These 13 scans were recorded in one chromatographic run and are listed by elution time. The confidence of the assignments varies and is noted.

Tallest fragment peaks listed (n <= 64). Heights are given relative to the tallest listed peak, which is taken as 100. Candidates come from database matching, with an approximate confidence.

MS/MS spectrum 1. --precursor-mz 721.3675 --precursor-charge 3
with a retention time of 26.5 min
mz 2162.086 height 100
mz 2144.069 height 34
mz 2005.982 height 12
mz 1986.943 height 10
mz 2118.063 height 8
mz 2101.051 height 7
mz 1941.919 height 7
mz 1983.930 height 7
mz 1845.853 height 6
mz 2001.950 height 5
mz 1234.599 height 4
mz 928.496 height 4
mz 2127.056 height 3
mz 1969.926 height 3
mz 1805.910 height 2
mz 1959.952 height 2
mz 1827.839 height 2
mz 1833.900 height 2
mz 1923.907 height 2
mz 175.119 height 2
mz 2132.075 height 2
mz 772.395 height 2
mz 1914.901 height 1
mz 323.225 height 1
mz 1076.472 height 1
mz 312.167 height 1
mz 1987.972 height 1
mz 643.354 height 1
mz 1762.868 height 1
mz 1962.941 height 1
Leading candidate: [TMTpro]-ATGPAPGPSGDRETAAAPGR with a sodium ion in place of a proton (+21.982 Da) (unlocalised)
Confidence: tentative, 40%
Ion assignments: 2162.086 [parent]; 1234.599 [b11]; 928.496 [y9]; 1805.910 [a17]; 1833.900 [b17]; 175.119 [y1]; 772.395 [y8]; 312.167 [y3-NH3]; 1987.972 [b19]; 643.354 [y7]; 1762.868 [b16]

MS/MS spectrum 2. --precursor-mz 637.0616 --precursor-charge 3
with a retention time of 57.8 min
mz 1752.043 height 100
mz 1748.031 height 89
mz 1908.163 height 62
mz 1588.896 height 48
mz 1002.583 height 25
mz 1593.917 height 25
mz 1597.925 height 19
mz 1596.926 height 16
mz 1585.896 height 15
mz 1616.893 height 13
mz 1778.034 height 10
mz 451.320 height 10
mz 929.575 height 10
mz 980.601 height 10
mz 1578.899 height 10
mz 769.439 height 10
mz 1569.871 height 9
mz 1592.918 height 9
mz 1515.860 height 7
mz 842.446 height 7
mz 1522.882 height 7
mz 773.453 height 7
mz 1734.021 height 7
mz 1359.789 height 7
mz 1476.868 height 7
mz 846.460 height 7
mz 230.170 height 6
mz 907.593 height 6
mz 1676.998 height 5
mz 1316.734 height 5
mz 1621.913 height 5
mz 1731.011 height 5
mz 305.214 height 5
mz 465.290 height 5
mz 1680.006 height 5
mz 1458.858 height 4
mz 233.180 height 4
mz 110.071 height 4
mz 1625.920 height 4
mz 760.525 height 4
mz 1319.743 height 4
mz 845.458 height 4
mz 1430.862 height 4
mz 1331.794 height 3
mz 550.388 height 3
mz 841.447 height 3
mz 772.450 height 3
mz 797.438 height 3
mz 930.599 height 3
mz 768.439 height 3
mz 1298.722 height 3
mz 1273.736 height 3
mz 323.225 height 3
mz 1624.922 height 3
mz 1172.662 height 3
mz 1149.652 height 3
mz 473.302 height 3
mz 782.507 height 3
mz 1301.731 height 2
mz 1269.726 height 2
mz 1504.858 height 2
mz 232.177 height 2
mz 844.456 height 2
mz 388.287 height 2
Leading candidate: [TMTpro]-K[TMTpro]QDFPLVK[TMTpro] and a sodium ion in place of a proton (+21.982 Da), position not fixed by the fragments
Confidence: tentative, 40%
Ion assignments: 1002.583 [b3]; 451.320 [y1]; 1359.789 [b6]; 907.593 [y5]; 305.214 [intact tag]; 1458.858 [b7]; 760.525 [y4]; 1430.862 [a7]; 1331.794 [a6]; 550.388 [y2]; 1172.662 [y7]; 1149.652 [b4]

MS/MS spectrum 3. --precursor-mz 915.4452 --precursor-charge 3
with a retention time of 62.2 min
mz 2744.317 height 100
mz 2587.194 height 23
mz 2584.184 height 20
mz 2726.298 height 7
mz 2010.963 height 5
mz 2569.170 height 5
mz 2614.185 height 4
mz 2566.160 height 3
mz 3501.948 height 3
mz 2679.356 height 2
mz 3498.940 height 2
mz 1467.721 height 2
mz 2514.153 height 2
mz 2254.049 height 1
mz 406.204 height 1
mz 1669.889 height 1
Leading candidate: [TMTpro]-GEQDLISNGQQVLVC[Carbamidomethyl]NQEGSSR with a sodium ion in place of a proton (+21.982 Da); the site is not settled
Confidence: tentative, 40%
Ion assignments: 2744.317 [parent]; 2254.049 [y20]; 406.204 [y4]

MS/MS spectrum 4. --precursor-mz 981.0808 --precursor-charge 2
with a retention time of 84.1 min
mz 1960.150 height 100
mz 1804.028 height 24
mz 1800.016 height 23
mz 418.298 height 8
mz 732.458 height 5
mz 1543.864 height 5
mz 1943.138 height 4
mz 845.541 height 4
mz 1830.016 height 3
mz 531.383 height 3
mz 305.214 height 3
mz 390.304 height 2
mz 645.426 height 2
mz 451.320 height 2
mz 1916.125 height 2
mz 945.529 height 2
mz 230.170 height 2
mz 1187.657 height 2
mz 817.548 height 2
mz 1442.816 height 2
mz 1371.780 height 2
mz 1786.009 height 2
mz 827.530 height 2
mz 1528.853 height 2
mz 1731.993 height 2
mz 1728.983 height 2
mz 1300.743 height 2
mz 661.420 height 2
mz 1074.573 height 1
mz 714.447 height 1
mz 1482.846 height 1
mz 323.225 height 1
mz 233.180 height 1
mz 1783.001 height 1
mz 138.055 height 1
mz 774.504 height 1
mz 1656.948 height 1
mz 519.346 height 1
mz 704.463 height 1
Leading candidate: [TMTpro]-LTAALLESTANVK[TMTpro] plus a sodium ion in place of a proton (+21.982 Da), site not determined
Confidence: tentative, 40%
Ion assignments: 418.298 [b1]; 1543.864 [y12]; 305.214 [intact tag]; 390.304 [a1]; 451.320 [y1]; 1187.657 [y8]; 1442.816 [y11]; 1371.780 [y10]; 1300.743 [y9]; 661.420 [b4]; 1074.573 [y7]; 774.504 [b5]; 519.346 [b2]

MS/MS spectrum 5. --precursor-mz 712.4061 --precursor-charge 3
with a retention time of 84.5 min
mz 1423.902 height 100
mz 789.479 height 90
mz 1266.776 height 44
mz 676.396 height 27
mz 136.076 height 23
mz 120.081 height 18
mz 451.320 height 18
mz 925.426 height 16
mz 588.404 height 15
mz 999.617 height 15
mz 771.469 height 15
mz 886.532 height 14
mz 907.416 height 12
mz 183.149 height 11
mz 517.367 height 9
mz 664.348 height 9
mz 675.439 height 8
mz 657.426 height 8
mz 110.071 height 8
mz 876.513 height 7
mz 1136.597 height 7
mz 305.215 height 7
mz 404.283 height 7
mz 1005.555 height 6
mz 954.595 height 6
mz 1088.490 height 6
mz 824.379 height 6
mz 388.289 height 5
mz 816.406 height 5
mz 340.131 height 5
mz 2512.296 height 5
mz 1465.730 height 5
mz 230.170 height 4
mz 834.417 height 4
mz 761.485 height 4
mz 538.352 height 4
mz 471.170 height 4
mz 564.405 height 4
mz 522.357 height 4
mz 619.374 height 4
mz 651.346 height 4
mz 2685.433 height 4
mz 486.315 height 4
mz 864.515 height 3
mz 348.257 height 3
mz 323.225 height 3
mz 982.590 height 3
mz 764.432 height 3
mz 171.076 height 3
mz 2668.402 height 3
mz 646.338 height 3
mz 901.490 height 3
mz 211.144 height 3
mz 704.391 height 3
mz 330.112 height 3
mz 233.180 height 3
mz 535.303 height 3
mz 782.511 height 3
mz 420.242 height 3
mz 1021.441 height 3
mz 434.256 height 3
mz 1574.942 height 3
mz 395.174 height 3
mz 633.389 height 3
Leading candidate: not identified

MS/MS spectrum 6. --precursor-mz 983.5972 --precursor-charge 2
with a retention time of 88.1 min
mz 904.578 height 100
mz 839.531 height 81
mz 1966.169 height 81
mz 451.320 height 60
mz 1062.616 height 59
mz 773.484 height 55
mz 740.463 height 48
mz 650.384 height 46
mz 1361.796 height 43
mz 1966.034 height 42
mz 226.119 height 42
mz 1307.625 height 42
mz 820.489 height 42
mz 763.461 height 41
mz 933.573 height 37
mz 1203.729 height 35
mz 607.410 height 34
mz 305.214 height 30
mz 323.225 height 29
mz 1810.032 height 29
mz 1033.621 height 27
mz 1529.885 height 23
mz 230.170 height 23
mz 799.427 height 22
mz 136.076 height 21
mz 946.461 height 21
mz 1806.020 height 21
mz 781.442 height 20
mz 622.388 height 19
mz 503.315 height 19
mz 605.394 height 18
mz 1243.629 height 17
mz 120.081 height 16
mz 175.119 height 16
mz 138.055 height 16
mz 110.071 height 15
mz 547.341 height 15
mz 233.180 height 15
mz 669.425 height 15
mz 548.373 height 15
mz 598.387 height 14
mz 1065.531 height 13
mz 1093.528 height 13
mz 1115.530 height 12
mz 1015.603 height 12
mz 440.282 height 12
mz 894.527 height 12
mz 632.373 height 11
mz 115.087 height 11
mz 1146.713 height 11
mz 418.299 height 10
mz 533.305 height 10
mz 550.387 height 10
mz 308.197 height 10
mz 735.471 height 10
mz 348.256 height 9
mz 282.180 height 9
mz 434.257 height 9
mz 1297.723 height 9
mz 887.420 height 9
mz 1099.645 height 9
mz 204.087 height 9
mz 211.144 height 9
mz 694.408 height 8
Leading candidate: [TMTpro]-PTFIGIEPSLGVK[TMTpro]
Confidence: firm, 99%
Ion assignments: 904.578 [y6]; 451.320 [y1]; 1062.616 [b7]; 650.384 [b3]; 820.489 [b5]; 763.461 [b4]; 933.573 [b6]; 1203.729 [y9]; 607.410 [y3]; 305.214 [intact tag]; 1033.621 [y7]; 622.388 [a3]; 503.315 [b2]; 120.081 [immonium F]; 1015.603 [y7-H2O]; 632.373 [b3-H2O]; 1146.713 [y8]; 550.387 [y2]; 735.471 [a4]

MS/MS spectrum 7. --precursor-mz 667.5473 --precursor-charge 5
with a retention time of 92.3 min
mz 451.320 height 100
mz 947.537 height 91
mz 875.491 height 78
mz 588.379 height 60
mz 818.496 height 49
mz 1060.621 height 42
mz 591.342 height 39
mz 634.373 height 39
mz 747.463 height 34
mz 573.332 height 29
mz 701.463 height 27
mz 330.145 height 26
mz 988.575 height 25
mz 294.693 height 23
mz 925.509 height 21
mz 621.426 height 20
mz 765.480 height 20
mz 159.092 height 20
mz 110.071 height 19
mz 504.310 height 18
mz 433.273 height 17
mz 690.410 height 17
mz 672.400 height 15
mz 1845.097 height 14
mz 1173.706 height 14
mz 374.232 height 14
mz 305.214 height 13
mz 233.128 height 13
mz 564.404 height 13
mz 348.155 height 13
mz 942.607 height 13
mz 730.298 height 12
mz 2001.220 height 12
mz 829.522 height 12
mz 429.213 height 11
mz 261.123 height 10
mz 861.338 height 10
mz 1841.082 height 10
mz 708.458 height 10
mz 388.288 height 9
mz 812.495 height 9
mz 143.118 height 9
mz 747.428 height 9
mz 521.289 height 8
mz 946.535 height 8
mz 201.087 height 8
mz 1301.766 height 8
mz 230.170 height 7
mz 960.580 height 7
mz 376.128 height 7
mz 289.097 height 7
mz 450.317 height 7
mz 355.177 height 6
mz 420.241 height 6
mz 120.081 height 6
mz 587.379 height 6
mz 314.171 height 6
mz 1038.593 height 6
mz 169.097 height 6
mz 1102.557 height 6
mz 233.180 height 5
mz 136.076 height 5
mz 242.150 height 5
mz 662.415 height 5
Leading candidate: [TMTpro]-QASVGAGIPYSVPAWSC[Carbamidomethyl]QMIC[Carbamidomethyl]GSGLK[TMTpro] picked at isotope +1
Confidence: firm, 98%
Ion assignments: 451.320 [y1]; 875.491 [b7]; 591.342 [b3]; 747.463 [y5-H2O]; 573.332 [b3-H2O]; 330.145 [internal-PYS-H2O]; 988.575 [b8]; 925.509 [y6]; 621.426 [y3]; 765.480 [y5]; 159.092 [immonium W]; 504.310 [b2]; 433.273 [b1]; 690.410 [b4]; 672.400 [b4-H2O]; 305.214 [intact tag]; 233.128 [internal-PY-CO]; 564.404 [y2]; 348.155 [internal-PYS]; 730.298 [internal-PAWSC[Carbamidomethyl]Q]; 261.123 [internal-PY]; 708.458 [y4]; 747.428 [b5]; 960.580 [a8]; 376.128 [internal-SC[Carbamidomethyl]Q]; 289.097 [internal-C[Carbamidomethyl]Q]; 355.177 [internal-PAW]; 1038.593 [y7]; 169.097 [internal-PA]; 136.076 [immonium Y]; 242.150 [internal-AGI]; 662.415 [a4]

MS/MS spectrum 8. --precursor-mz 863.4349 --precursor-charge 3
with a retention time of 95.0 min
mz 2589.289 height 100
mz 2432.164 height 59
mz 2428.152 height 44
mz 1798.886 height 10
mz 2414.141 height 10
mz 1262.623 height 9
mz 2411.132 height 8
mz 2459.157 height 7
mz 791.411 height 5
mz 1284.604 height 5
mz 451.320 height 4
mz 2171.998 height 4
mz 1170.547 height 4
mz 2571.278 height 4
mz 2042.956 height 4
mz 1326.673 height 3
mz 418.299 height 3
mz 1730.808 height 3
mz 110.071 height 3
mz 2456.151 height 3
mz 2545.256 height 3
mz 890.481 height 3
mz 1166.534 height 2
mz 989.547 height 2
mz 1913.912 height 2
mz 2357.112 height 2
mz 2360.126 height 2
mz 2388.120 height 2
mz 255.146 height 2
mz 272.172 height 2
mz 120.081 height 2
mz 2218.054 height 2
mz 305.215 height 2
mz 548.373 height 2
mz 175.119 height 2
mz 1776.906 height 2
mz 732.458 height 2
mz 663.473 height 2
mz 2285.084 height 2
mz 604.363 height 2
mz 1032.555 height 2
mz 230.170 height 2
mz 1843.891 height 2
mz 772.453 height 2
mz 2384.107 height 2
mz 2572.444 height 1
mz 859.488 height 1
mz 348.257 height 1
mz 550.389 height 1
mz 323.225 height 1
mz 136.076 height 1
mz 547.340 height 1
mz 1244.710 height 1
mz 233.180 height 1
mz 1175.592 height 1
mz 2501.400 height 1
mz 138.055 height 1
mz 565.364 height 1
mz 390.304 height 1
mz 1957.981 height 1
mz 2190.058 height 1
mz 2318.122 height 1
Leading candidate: [TMTpro]-IEEDVVVTDSGMELLTC[Carbamidomethyl]VPR and a sodium ion in place of a proton (+21.982 Da), position not fixed by the fragments
Confidence: tentative, 40%
Ion assignments: 1262.623 [y11]; 791.411 [b4]; 1326.673 [b9]; 418.299 [b1]; 1730.808 [b13]; 890.481 [b5]; 989.547 [b6]; 255.146 [y2-NH3]; 272.172 [y2]; 2218.054 [b17]; 305.215 [intact tag]; 175.119 [y1]; 1843.891 [b14]; 547.340 [b2]; 1175.592 [y10]; 390.304 [a1]; 2190.058 [a17]

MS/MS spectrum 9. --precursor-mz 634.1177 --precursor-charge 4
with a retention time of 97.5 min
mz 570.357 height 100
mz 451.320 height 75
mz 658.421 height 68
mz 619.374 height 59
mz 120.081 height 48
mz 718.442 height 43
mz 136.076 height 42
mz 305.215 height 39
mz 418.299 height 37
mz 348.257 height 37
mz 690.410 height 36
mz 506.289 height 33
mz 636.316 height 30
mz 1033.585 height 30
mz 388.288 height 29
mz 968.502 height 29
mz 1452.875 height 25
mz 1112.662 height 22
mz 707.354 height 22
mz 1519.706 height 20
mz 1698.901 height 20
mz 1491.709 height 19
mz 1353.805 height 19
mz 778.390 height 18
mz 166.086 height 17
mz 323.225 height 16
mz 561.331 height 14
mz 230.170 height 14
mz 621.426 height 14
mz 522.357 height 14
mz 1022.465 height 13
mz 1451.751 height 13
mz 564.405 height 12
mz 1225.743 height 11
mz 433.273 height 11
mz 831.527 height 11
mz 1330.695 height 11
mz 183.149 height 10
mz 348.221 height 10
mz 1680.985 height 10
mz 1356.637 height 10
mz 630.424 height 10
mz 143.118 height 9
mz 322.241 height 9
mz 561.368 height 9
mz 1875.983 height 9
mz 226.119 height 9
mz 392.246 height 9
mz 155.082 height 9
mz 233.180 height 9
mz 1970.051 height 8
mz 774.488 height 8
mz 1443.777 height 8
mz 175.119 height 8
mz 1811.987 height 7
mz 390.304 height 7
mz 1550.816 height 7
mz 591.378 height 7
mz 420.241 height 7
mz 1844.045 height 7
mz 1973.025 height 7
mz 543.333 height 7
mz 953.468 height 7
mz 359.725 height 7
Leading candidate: unassigned

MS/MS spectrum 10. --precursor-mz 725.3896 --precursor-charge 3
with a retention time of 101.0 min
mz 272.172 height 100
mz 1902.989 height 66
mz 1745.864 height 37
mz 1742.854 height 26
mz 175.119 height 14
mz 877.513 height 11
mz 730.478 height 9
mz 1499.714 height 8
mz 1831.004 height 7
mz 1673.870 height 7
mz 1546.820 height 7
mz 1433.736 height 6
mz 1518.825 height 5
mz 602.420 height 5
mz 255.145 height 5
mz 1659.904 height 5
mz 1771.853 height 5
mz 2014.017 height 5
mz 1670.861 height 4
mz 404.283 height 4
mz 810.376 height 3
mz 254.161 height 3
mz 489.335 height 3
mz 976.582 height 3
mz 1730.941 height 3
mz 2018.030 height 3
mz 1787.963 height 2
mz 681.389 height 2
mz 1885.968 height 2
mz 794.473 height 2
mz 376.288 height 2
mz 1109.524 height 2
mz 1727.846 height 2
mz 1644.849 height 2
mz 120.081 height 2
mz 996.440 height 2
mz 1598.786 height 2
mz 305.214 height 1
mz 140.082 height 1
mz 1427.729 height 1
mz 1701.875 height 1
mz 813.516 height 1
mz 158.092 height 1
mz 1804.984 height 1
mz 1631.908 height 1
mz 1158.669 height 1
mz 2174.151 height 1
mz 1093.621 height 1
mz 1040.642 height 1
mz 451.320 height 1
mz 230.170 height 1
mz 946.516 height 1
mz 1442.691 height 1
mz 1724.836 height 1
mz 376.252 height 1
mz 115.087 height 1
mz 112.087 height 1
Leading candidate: [TMTpro]-VGGYILGEFGNLIAGDPR, carrying a sodium ion in place of a proton (+21.982 Da) at an undetermined site
Confidence: good, 90%
Ion assignments: 272.172 [y2]; 1902.989 [b16]; 175.119 [y1]; 1546.820 [b12]; 1433.736 [b11]; 1518.825 [a12]; 255.145 [y2-NH3]; 1659.904 [b13]; 404.283 [b1]; 254.161 [y2-H2O]; 1730.941 [b14]; 1787.963 [b15]; 681.389 [b4]; 1885.968 [b16-NH3]; 794.473 [b5]; 376.288 [a1]; 120.081 [immonium F]; 305.214 [intact tag]; 158.092 [y1-NH3]; 1631.908 [a13]; 2174.151 [parent]; 112.087 [immonium R-NH3]

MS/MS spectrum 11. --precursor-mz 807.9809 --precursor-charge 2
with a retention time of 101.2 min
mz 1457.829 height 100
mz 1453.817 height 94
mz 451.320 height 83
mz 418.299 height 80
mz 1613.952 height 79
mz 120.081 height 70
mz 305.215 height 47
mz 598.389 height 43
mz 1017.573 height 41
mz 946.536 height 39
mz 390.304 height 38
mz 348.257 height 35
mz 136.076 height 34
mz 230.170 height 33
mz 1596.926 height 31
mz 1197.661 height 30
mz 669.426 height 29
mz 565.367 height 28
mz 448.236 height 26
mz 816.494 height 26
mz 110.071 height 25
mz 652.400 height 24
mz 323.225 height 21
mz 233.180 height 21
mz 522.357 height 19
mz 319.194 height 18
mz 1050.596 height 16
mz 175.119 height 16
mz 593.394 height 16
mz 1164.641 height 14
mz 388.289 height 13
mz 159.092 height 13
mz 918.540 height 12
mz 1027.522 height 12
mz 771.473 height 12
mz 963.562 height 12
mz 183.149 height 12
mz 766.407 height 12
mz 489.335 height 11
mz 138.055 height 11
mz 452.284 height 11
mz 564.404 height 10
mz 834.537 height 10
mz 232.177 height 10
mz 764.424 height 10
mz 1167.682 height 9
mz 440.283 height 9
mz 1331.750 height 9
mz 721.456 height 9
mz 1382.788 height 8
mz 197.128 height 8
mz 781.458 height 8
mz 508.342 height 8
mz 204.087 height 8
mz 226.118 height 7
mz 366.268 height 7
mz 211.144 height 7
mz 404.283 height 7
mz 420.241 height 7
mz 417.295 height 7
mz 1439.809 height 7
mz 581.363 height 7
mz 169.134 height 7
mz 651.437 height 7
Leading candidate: [TMTpro]-IFSFFAFK[TMTpro]
Confidence: firm, 99%
Ion assignments: 451.320 [y1]; 418.299 [b1]; 120.081 [immonium F]; 305.215 [intact tag]; 598.389 [y2]; 1017.573 [b6]; 946.536 [b5]; 390.304 [a1]; 1197.661 [y7]; 669.426 [y3]; 565.367 [b2]; 816.494 [y4]; 652.400 [b3]; 1050.596 [y6]; 1164.641 [b7]; 918.540 [a5]; 963.562 [y5]; 781.458 [b4-H2O]; 581.363 [y2-NH3]

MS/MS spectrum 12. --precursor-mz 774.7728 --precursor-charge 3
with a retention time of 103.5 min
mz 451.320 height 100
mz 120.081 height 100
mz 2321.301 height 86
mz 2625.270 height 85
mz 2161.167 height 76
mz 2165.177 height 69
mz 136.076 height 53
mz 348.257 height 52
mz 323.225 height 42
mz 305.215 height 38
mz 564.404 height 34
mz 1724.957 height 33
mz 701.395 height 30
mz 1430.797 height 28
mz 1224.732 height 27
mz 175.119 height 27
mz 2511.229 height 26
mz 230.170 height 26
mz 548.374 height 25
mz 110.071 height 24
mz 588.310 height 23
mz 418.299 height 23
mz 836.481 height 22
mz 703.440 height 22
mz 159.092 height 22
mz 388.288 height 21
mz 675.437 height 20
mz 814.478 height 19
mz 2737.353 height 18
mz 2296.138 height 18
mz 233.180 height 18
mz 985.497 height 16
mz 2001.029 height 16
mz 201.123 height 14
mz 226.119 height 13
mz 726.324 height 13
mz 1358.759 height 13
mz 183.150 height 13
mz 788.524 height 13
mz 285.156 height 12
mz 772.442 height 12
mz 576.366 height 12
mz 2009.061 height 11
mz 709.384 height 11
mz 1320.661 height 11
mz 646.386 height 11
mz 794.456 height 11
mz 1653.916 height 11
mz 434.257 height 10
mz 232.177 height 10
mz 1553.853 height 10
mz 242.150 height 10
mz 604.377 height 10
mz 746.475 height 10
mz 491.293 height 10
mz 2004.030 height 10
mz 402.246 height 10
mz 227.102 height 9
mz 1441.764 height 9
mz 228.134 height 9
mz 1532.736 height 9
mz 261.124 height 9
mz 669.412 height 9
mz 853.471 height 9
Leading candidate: unassigned

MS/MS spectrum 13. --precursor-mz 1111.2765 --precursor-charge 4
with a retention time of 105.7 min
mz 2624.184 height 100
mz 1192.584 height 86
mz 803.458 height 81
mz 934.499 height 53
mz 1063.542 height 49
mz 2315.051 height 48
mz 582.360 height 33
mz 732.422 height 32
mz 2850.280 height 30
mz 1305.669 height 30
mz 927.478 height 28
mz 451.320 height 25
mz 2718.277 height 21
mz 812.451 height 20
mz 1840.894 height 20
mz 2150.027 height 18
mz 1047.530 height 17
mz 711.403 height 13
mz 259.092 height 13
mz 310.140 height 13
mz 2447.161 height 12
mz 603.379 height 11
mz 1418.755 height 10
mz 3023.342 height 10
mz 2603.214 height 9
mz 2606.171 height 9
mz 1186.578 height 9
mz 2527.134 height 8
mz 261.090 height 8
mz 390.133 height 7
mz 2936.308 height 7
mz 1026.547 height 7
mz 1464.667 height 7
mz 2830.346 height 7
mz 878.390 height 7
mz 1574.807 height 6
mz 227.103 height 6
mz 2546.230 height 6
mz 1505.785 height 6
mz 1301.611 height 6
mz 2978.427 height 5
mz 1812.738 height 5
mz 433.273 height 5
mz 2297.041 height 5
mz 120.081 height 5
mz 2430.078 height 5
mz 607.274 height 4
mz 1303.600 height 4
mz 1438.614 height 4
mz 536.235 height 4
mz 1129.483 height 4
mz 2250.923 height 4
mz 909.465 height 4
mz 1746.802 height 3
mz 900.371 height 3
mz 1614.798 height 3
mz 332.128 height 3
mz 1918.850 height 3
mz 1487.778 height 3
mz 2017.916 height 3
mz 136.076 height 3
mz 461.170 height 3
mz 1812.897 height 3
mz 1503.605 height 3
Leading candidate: [TMTpro]-QGLEAMEEILSSPEPPDPAEVGDLFYDC[Carbamidomethyl]VDTEMK[TMTpro], carrying a sodium ion in place of a proton (+21.982 Da) at an undetermined site
Confidence: good, 90%
Ion assignments: 2624.184 [y20]; 1192.584 [b8]; 803.458 [b5]; 934.499 [b6]; 1063.542 [b7]; 582.360 [y2]; 732.422 [b4]; 2850.280 [y22]; 1305.669 [b9]; 927.478 [y5]; 451.320 [y1]; 2718.277 [b23]; 812.451 [y4]; 2150.027 [b17]; 711.403 [y3]; 259.092 [internal-EE]; 2447.161 [b20]; 603.379 [b3]; 1418.755 [b10]; 2606.171 [y20-H2O]; 1186.578 [y7]; 2527.134 [y19]; 261.090 [internal-ME]; 390.133 [internal-MEE]; 1026.547 [y6]; 1464.667 [y9]; 1574.807 [b12-H2O]; 227.103 [internal-PE]; 2546.230 [b21]; 1505.785 [b11]; 1301.611 [y8]; 2978.427 [b25]; 433.273 [b1]; 120.081 [immonium F]; 2430.078 [y18]; 1303.600 [y20-H2O++]; 909.465 [y5-H2O]; 332.128 [internal-EAM]; 1487.778 [b11-H2O]; 136.076 [immonium Y]; 461.170 [internal-EAME]

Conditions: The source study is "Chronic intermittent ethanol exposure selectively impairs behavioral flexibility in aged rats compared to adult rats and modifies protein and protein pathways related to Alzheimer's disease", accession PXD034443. The sample was prepared from Rattus norvegicus. Conditions of this sample: material: hippocampus; time: aged (70 weeks old at start); tmt mix: ethanol gavage and water gavage rats; fraction: 15. Digestion of the proteins employed trypsin. Acquisition was done on Q Exactive HF.